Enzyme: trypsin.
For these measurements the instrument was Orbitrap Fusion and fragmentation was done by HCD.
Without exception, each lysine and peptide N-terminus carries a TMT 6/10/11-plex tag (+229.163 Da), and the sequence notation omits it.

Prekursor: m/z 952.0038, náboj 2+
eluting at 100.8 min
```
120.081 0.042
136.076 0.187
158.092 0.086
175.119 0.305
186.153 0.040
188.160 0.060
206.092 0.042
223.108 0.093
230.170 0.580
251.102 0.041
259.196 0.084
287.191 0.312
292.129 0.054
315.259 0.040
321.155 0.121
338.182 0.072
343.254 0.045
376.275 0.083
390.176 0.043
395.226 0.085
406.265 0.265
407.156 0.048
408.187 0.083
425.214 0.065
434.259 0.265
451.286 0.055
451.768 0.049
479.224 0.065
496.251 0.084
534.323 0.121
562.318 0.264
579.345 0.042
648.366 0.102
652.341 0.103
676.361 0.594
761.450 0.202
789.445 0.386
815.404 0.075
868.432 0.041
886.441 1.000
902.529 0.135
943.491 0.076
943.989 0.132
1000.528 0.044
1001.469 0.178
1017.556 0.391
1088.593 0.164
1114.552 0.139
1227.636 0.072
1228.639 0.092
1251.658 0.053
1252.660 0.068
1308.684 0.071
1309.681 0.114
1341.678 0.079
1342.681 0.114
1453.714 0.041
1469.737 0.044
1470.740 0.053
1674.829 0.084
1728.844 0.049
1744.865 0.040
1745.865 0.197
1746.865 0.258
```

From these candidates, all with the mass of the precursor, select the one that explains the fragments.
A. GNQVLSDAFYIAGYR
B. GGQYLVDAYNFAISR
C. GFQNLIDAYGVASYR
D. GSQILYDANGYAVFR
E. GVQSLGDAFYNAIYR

Option C. Ion matches (b and y): 4 for A, 2 for B, 22 for C, 2 for D and 3 for E.

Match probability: 99%
What each peak is: 886.441: y8, 676.361: b4, 230.170: cleaved tag, 1017.556: b7, 789.445: b5, 287.191: b1, 175.119: y1, 434.259: b2, 406.265: a2, 562.318: b3, 761.450: a5, 136.076: immonium Y, 1001.469: y9, 1088.593: b8, 1114.552: y10, 902.529: b6, 943.989: precursor-NH3++ 13C, 534.323: a3, 321.155: y2-NH3, 1342.681: y12 13C, 652.341: y6, 648.366: a4, 223.108: int(SY-CO), 1228.639: y11 13C, 158.092: y1-NH3, 259.196: a1, 496.251: y4, 408.187: y3-NH3, 1341.678: y12, 943.491: precursor-NH3++, 815.404: y7, 338.182: y2, 1227.636: y11, 1308.684: b10, 1252.660: b9 13C, 425.214: y3, 479.224: y4-NH3, 292.129: int(AYG), 1251.658: b9, 1470.740: y13 13C, 407.156: int(DAYG), 1469.737: y13, 1000.528: b7-NH3, 390.176: int(FQN), 120.081: immonium F, 868.432: y8-H2O, 251.102: int(SY)